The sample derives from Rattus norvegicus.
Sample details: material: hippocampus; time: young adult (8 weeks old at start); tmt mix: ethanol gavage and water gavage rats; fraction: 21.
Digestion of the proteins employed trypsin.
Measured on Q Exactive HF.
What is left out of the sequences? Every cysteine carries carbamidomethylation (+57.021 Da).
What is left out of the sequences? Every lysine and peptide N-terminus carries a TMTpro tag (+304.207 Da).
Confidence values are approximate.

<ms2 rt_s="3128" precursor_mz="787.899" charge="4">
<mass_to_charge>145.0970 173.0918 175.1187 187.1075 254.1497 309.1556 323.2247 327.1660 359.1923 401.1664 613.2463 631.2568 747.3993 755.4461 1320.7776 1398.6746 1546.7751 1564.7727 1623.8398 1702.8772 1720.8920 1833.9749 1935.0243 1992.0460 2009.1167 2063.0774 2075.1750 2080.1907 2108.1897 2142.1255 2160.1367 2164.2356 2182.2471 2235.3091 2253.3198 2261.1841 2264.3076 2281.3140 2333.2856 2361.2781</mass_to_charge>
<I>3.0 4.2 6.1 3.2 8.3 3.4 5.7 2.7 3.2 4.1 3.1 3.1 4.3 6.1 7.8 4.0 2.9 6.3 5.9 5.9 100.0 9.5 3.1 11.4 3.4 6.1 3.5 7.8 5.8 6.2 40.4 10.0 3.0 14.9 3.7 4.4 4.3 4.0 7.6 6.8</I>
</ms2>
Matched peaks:
  175.1187 y1
  747.3993 y7
  1398.6746 y14-H2O
Rank 1: ATVSPSTDETPAGTLPGGSFSHSALSVDR, about even